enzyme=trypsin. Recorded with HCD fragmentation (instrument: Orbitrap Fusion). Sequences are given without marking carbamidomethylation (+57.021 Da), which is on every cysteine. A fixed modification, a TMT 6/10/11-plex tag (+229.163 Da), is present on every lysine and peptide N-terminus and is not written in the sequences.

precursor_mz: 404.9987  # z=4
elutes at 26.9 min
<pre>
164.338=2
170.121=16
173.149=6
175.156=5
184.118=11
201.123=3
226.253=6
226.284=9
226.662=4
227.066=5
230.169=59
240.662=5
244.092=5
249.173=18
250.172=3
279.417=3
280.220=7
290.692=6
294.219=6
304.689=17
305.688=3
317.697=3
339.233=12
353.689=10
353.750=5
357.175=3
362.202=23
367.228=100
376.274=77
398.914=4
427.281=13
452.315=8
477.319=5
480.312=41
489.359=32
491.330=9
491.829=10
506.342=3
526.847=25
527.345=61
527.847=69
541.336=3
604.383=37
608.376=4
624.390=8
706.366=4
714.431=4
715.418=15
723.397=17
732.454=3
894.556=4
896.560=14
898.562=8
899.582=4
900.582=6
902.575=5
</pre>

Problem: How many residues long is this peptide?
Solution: 7 residues long.

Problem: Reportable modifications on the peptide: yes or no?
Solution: Yes. Present: oxidation on M5.

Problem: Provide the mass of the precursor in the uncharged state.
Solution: First m/z − 1.00728, then × 4: 1615.966 Da.

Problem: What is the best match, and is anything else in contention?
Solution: HIQEM[+15.9949]KK
Confidence: fairly confident
Other contenders: none found

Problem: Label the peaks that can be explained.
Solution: b1^2+ (184.118); whole tag (230.169); b2^2+ (240.662); b3^2+ (304.689); a1 (339.233); b1 (367.228); y1 (376.274); a2 (452.315); b2 (480.312); b3 (608.376)